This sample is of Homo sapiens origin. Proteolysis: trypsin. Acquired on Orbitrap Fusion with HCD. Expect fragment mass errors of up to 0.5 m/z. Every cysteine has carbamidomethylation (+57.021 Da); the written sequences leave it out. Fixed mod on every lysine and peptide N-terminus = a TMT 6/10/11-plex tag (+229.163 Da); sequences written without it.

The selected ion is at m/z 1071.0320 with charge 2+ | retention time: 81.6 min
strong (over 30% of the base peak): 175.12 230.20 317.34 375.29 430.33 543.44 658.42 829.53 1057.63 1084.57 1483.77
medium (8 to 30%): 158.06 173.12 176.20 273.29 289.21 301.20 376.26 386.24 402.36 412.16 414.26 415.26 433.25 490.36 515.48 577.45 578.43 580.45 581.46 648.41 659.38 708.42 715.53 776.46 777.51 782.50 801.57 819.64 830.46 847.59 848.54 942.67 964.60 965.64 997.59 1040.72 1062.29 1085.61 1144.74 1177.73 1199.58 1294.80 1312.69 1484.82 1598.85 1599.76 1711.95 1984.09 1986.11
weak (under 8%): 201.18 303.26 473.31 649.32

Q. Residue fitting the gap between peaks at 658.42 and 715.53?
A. The residue mass of glycine (G) is 57.02, which matches the gap of 57.11.

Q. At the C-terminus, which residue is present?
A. Arginine (R).

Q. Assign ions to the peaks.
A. 175.12 [y1]; 375.29 [y3]; 490.36 [y4]; 782.50 [y6]; 997.59 [y8]; 1084.57 [y9]; 1199.58 [y10]; 1312.69 [y11]; 1483.77 [y13]; 1598.85 [y14]; 1711.95 [y15]; 317.34 [b1]; 430.33 [b2]; 543.44 [b3]; 658.42 [b4]; 715.53 [b5]; 829.53 [b6]; 942.67 [b7]; 1057.63 [b8]; 1144.74 [b9]; 473.31 [y4-NH3]; 847.59 [y15-H2O²⁺]; 289.21 [a1]; 402.36 [a2]; 515.48 [a3]; 801.57 [a6]; 1062.29 [prec-H2O²⁺]; 376.26 [y3 isotope]; 659.38 [b4 isotope]; 830.46 [b6 isotope]; 1085.61 [y9 isotope]; 1484.82 [y13 isotope]; 1599.76 [y14 isotope]

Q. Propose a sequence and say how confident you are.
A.
* SLLDGNIDSSQYEDSLR [confident]

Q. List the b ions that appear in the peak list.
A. b1, b2, b3, b4, b5, b6, b7, b8 and b9.

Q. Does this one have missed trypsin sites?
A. The peptide contains none.

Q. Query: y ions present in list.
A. y1, y3, y4, y6, y8, y9, y10, y11, y13, y14 and y15.